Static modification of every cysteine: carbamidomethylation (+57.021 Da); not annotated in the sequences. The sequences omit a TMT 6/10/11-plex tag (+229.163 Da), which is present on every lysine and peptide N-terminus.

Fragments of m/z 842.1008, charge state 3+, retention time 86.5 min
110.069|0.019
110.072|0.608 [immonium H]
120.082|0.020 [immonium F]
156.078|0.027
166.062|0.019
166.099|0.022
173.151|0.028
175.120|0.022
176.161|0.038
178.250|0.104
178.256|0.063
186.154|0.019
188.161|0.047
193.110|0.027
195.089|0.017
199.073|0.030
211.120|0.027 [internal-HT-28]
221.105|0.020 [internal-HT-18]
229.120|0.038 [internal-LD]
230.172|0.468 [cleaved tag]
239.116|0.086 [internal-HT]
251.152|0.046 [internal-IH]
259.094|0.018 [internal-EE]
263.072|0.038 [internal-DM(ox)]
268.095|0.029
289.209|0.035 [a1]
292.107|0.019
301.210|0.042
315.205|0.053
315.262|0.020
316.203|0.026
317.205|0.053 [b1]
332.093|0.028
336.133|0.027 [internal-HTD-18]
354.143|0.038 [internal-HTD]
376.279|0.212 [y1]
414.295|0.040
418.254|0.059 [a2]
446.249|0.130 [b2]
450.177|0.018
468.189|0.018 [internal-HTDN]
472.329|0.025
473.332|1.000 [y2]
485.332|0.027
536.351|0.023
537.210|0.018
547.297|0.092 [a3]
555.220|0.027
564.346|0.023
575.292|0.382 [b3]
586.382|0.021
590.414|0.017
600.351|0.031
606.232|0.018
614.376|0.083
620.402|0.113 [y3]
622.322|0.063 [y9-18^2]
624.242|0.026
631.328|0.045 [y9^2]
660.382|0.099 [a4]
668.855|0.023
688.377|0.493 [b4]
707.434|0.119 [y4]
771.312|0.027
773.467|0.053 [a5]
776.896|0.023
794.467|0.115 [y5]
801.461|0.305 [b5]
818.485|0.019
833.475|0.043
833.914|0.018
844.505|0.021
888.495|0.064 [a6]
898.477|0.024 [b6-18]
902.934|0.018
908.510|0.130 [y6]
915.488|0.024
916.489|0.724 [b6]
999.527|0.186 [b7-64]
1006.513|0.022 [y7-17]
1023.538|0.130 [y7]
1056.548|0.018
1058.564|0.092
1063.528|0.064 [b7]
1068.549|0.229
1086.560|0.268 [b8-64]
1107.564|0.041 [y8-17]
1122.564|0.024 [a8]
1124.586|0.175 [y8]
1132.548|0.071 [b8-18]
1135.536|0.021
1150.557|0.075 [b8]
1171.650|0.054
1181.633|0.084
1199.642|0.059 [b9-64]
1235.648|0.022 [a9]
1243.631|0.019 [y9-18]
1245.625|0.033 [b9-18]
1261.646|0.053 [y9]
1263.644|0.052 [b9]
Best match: SEELLDM(ox)SIHTDNSSFPK (almost certain)
Chemical formula: C103[13C]8H176N24[15N]2O38S
Monoisotopic mass: 2523.2569 Da
Mass error: +9.4 ppm
Share of listed intensity explained: 80%
Bonds covered: 17 of 17
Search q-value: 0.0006
Source protein: Cobyrinic acid ac-diamide synthase (Dhaf_2799, B8FXA4)
Location: 218-235
Species: Desulfitobacterium hafniense
Precursor neutral mass: 2523.281 Da
Order not shown by the fragments: none

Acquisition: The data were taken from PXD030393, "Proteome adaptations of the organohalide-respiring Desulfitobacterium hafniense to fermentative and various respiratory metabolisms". Sample organism: Desulfitobacterium hafniense DCB-2. Desulfitobacterium hafniense strain DCB-2 was grown in six conditions (pyruvate fermentation and five respiratory combinations of electron donors: pyruvate, lactate, H2; and acceptors: fumarate, the organohalide 3-chloro-4-hydroxyphenylacetate) to identify proteins linked to each energy metabolism. Triplicate cultures (18 samples) were split over two TMT10plex sets with a pooled bridge channel, each set fractionated into 12 OFF-Gel fractions. Sample conditions: strain: DCB-2; material: cells; extract: OFF-Gel peptide fraction; fraction: 01. Digestion protease: trypsin. MS2 spectra: HCD, acquired on Orbitrap Fusion Lumos.